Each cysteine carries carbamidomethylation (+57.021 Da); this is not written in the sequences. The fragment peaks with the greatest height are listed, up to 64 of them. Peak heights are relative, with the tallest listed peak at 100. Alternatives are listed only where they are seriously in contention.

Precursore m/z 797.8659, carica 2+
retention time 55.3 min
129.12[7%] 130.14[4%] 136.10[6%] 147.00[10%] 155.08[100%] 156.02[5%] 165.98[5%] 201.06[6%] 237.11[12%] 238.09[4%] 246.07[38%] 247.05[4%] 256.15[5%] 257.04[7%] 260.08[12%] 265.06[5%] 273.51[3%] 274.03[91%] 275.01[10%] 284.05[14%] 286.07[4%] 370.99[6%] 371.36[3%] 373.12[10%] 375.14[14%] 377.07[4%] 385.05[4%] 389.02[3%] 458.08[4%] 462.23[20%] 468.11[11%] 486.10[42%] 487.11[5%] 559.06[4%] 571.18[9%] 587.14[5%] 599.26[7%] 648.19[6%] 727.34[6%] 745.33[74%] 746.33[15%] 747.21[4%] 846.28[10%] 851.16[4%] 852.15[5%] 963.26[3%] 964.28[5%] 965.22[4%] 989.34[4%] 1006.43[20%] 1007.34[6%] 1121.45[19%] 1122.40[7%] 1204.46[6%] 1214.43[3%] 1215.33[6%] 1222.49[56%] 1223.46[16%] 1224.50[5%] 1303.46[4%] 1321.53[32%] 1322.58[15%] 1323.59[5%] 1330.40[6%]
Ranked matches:
  (+43.01)-VMVTDCTPWSDIK (low, 60%)
Observed mass: 1593.717 Da
Peak annotations: y1-H2O 129.12, y1 147.00, a2 246.07, b2-H2O 256.15, b2-NH3 257.04, y2 260.08, b2 274.03, b3 373.12, y3 375.14, y4 462.23, b5-H2O 571.18, y5 648.19, y6-H2O 727.34, y6 745.33, y6 M+1 746.33, y7 846.28, y8-NH3 989.34, y8 1006.43, y8 M+1 1007.34, y9 1121.45, y9 M+1 1122.40, y10-H2O 1204.46, y10 1222.49, y10 M+1 1223.46, y11-H2O 1303.46, y11 1321.53, y11 M+1 1322.58

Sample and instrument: The digestion used trypsin. Ion dissociation was performed by HCD. Fragment m/z values are accurate only to about 0.5.